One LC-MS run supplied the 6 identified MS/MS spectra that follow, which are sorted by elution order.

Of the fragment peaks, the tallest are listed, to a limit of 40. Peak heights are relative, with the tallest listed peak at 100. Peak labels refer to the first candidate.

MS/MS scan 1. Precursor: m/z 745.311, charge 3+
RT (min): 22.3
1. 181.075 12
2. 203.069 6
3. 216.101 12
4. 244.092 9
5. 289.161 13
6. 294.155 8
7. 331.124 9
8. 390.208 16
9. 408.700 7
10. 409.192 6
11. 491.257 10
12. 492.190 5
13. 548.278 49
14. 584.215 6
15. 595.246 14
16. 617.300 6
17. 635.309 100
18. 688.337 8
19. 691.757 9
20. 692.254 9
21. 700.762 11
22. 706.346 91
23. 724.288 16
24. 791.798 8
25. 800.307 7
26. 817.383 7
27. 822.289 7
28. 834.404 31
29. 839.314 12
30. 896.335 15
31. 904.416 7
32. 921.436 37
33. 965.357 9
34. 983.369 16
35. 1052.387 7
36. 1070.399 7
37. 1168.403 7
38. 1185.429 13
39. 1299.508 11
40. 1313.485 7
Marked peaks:
ion	m/z
y_3	289.16
y_4	390.21
y_5	491.26
y_6	548.28
y_7	635.31
y_8	706.35
y_9	834.40
y_10	921.44
b_2	294.16
b_5	595.25
b_6	724.29
b_7	839.31
b_8	896.34
b_9	983.37
b_9^2+	492.19
b_10	1070.40
b_11	1185.43
b_12	1313.49
b_13^2+	700.76
b_15^2+	800.31
y_7-18	617.30
y_8-18	688.34
y_9-17	817.38
y_9-18^2+	408.70
y_9-17^2+	409.19
y_10-17	904.42
b_9-18	965.36
b_10-18	1052.39
b_11-18^2+	584.22
b_13-18^2+	691.76
b_13-17^2+	692.25
b_15-17^2+	791.80
int. DQ	244.09
int. SDQ	331.12
Putative peptide: (carb)-HLDGEEDGSSDQSQASGTTGGR, 99%
Monoisotopic mass: 2232.9115 Da
Cleavages seen: 16 of 21
Protein's organism: Homo sapiens
Neutral mass: 2232.911 Da

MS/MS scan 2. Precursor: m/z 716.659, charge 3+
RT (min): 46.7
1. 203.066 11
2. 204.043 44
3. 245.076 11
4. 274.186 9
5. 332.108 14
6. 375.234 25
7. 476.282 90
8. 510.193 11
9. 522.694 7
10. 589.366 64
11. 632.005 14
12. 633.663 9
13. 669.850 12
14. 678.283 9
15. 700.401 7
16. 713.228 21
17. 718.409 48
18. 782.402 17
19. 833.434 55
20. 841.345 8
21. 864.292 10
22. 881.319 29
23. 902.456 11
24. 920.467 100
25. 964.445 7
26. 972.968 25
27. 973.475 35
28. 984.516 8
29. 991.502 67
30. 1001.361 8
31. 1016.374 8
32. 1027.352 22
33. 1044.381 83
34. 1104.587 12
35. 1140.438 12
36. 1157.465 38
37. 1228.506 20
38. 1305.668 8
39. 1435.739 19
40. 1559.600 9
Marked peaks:
ion	m/z
y_2	274.19
y_3	375.23
y_4	476.28
y_5	589.37
y_6	718.41
y_7	833.43
y_8	920.47
y_9	991.50
y_10	1104.59
y_12^2+	669.85
y_13	1435.74
y_17^2+	972.97
b_1	204.04
b_5	713.23
b_7	881.32
b_8	1044.38
b_8^2+	522.69
b_9	1157.47
b_10	1228.51
b_13	1559.60
y_6-18	700.40
y_8-18	902.46
y_17-17^2+	964.45
b_7-17	864.29
b_8-17	1027.35
b_9-17	1140.44
int. SD	203.07
int. DE	245.08
int. SDE	332.11
int. NEEH	510.19
y_17^2+ iso1	973.48
Putative peptide: (carb)-C(cam)NEEHPAYLASDEITTVR, 99%
Monoisotopic mass: 2146.9589 Da
Cleavages seen: 13 of 17
Protein's organism: Homo sapiens
Neutral mass: 2146.955 Da

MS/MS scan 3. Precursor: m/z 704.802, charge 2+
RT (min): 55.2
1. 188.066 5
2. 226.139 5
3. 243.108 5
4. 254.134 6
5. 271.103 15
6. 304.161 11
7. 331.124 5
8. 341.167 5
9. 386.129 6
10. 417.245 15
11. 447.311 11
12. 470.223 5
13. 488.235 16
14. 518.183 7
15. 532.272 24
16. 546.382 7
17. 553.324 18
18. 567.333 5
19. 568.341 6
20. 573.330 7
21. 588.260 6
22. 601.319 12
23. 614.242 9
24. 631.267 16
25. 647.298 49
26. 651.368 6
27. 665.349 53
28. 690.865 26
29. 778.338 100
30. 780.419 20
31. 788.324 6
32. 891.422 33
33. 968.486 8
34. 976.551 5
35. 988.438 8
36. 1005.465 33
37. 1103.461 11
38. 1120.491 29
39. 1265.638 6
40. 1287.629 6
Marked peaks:
ion	m/z
y_2	304.16
y_3	417.25
y_4	532.27
y_5	647.30
y_6	778.34
y_7	891.42
y_8	1005.47
y_9	1120.49
b_2	188.07
b_5	518.18
b_6	631.27
y_8-17	988.44
y_9-17	1103.46
b_3-18	271.10
b_4-18	386.13
b_6-17	614.24
int. TDN	331.12
Putative peptide: (carb)-GSTDNLMDDIER, 99%
Monoisotopic mass: 1407.5936 Da
Cleavages seen: 9 of 11
Protein's organism: Homo sapiens
Neutral mass: 1407.589 Da

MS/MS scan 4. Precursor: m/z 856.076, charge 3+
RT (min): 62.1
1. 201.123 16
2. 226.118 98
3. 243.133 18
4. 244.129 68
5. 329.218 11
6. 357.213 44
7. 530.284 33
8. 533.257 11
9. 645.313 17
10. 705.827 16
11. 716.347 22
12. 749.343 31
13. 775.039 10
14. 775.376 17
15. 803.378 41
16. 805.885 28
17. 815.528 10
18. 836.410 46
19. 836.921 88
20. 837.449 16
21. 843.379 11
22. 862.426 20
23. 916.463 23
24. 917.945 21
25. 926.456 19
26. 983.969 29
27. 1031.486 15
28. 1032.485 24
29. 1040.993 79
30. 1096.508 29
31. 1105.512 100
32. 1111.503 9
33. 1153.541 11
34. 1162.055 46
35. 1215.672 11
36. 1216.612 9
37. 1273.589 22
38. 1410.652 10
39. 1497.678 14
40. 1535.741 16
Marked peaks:
ion	m/z
y_4	530.28
y_5	645.31
y_6	716.35
y_7	803.38
y_8	916.46
y_9	1031.49
y_12	1273.59
y_13	1410.65
y_13^2+	705.83
y_14	1497.68
y_14^2+	749.34
y_15^2+	805.89
y_16^2+	862.43
y_17^2+	926.46
y_18^2+	983.97
y_19^2+	1040.99
y_20^2+	1105.51
y_21^2+	1162.06
y_21^3+	775.04
b_2	244.13
b_3	357.21
b_7	843.38
b_14	1535.74
y_17-17^2+	917.95
y_19-17^2+	1032.49
y_20-18^2+	1096.51
y_21-17^2+	1153.54
b_2-18	226.12
a_3	329.22
int. LS	201.12
int. LE	243.13
y_21^3+ iso1	775.38
Putative peptide: (carb)-SLLENDQLLSHGGQDLSADAFHR, 99%
Monoisotopic mass: 2565.2208 Da
Cleavages seen: 16 of 22
Protein's organism: Homo sapiens
Neutral mass: 2565.206 Da

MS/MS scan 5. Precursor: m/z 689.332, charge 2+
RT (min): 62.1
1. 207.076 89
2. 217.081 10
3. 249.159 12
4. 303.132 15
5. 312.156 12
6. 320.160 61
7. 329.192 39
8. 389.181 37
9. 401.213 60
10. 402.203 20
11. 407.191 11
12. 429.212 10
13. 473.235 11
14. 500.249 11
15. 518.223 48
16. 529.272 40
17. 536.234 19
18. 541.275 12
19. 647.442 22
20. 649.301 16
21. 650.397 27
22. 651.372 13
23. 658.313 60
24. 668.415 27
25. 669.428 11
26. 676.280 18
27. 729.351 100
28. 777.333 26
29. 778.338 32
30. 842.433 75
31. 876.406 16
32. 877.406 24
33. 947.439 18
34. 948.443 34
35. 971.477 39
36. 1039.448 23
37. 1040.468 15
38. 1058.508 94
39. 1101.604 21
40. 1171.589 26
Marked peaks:
ion	m/z
y_3	401.21
y_4	529.27
y_5	658.31
y_6	729.35
y_7	842.43
y_8	971.48
y_9	1058.51
y_10	1171.59
b_1	207.08
b_2	320.16
b_3	407.19
b_4	536.23
b_3-18	389.18
b_4-18	518.22
int. SE	217.08
Putative peptide: (carb)-YLSELAEQPER, 99%
Monoisotopic mass: 1376.6572 Da
Cleavages seen: 8 of 10
Protein's organism: Homo sapiens
Neutral mass: 1376.649 Da

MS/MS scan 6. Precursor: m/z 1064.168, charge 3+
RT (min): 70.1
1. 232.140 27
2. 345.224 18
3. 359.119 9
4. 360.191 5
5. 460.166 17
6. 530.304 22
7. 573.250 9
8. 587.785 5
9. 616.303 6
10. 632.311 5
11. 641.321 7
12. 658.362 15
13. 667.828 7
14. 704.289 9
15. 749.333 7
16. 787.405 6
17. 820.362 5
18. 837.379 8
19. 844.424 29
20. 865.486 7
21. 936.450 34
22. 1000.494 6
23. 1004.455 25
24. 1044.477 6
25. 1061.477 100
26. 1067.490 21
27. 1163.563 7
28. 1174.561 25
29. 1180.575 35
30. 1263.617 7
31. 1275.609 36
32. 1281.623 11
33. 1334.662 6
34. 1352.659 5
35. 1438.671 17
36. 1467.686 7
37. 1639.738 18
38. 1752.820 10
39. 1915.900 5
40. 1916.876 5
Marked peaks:
ion	m/z
y_2	232.14
y_3	345.22
y_5	530.30
y_6	658.36
y_7	787.41
y_8	844.42
y_9	1004.46
y_10	1061.48
y_11	1174.56
y_11^2+	587.79
y_12	1275.61
y_13	1438.67
b_8	837.38
b_9	936.45
b_10	1067.49
b_11	1180.58
b_12	1281.62
b_12^2+	641.32
b_13	1352.66
b_14	1467.69
b_16	1639.74
b_17	1752.82
b_12-18	1263.62
b_12-18^2+	632.31
b_13-18^2+	667.83
int. ADGD	359.12
Putative peptide: (carb)-VASGNDHLVMLTADGDLYTLGC(cam)GEQGQLGR, 99%
Monoisotopic mass: 3189.4819 Da
Cleavages seen: 19 of 29
Protein's organism: Homo sapiens
Neutral mass: 3189.482 Da

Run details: The sample derives from Homo sapiens. Sample conditions: strain: BT-474; material: cultured breast cancer cells; extract: full proteome, hydrophilic strong anion exchange fractionation; fraction: 18. For digestion, trypsin was used. MS/MS fragmentation: HCD.